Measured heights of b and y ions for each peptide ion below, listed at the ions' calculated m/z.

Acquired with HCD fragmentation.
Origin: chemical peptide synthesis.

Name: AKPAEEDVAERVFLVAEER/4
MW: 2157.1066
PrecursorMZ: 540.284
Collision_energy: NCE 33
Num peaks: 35
175.119 15 y1
200.139 23 b2
252.624 6 y4(2+)
297.192 1 b3
302.158 4 y5(2+)
304.162 34 y2
368.229 1 b4
371.174 2 b7(2+)
399.535 3 b11(3+)
432.558 1 b12(3+)
433.204 31 y3
497.272 3 b5
504.241 100 y4
559.819 5 y9(2+)
598.799 12 b11(2+)
603.310 38 y5
624.341 17 y10(2+)
648.333 36 b12(2+)
653.665 7 y17(3+)
659.859 92 y11(2+)
696.364 2 y18(3+)
709.394 19 y12(2+)
716.394 11 y6
721.867 35 b13(2+)
741.341 25 b7
766.907 17 y13(2+)
778.409 26 b14(2+)
827.944 4 b15(2+)
831.428 5 y14(2+)
840.410 3 b8
863.462 2 y7
895.950 7 y15(2+)
911.447 6 b9
931.468 7 y16(2+)
962.531 2 y8

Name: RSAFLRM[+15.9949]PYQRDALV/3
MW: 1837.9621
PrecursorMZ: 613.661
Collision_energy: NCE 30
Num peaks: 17
118.086 35 y1
231.170 20 y2
244.140 5 b2
315.178 5 b3
366.219 100 b6(2+)
439.737 38 b7(2+)
462.246 18 b4
481.259 24 y8(2+)
554.776 5 y9(2+)
569.795 13 b9(2+)
633.824 13 b10(2+)
701.394 7 y6
798.422 13 y13(2+)
841.938 26 y14(2+)
861.449 7 b14(2+)
961.510 58 y8
1108.546 14 y9

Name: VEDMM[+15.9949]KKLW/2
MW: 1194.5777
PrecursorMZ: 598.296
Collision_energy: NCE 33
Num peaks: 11
205.097 100 y1
229.118 62 b2
318.181 41 y2
344.145 22 b3
426.727 15 y6(2+)
484.241 27 y7(2+)
548.762 35 y8(2+)
721.407 26 y5
852.447 14 y6
967.474 27 y7
991.495 22 b8

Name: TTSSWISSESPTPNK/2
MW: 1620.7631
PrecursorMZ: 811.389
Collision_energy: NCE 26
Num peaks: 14
147.113 4 y1
203.103 17 b2
358.208 33 y3
556.309 12 y5
563.246 9 b5
643.341 17 y6
676.330 5 b6
772.384 11 y7
859.416 19 y8
946.448 100 y9
1059.532 62 y10
1245.611 20 y11
1332.643 13 y12
1419.675 15 y13

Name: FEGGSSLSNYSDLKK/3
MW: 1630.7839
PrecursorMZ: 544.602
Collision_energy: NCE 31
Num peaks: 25
147.113 16 y1
275.208 12 y2
277.118 42 b2
295.679 1 y5(2+)
334.140 3 b3
377.211 5 y6(2+)
388.292 15 y3
391.161 3 b4
434.232 4 y7(2+)
477.748 10 y8(2+)
503.319 8 y4
534.290 7 y9(2+)
565.225 6 b6
577.806 13 y10(2+)
590.351 36 y5
621.322 11 y11(2+)
649.833 9 y12(2+)
678.344 100 y13(2+)
742.865 24 y14(2+)
753.414 29 y6
867.457 31 y7
879.384 1 b9
954.489 76 y8
1067.573 15 y9
1154.605 8 y10

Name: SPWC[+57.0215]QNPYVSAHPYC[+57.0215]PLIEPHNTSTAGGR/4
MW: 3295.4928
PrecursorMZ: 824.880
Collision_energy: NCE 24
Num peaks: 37
185.092 17 b2
371.171 14 b3
450.718 4 y9(2+)
499.244 100 y10(2+)
531.202 11 b4
548.279 5 y6
563.765 3 y11(2+)
620.307 3 y12(2+)
623.969 9 y17(3+)
649.326 12 y7
659.261 5 b5
669.655 10 y18(3+)
714.312 22 b12(2+)
722.345 13 y20(3+)
725.376 9 y14(2+)
763.369 18 y8
773.304 15 b6
805.391 5 y15(2+)
842.073 50 y23(3+)
845.384 8 b21(3+)
880.087 28 y24(3+)
883.398 4 b22(3+)
886.923 4 y16(2+)
917.081 13 b23(3+)
922.773 27 y25(3+)
924.385 12 b15(2+)
935.449 49 y17(2+)
976.117 30 y26(3+)
997.481 21 y10
1029.453 5 b17(2+)
1038.143 27 y27(3+)
1083.013 5 y20(2+)
1085.995 4 b18(2+)
1126.524 5 y11
1150.517 30 b19(2+)
1262.605 4 y23(2+)
1290.557 9 b11

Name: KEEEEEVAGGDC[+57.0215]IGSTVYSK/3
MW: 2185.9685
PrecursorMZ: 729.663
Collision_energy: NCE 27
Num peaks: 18
147.113 11 y1
234.145 16 y2
397.208 16 y3
427.735 5 y8(2+)
437.195 4 b7(2+)
496.277 4 y4
597.324 6 y5
684.356 11 y6
741.378 100 y7
774.315 18 b6
854.462 20 y8
873.384 30 b7
944.421 21 b8
1014.492 10 y9
1173.491 15 b11
1186.541 4 y11
1243.562 15 y12
1333.521 8 b12

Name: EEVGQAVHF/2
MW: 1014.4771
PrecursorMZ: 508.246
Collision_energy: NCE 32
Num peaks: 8
166.086 21 y1
259.092 33 b2
303.145 100 y2
402.214 12 y3
473.251 27 y4
601.309 10 y5
658.331 90 y6
757.399 28 y7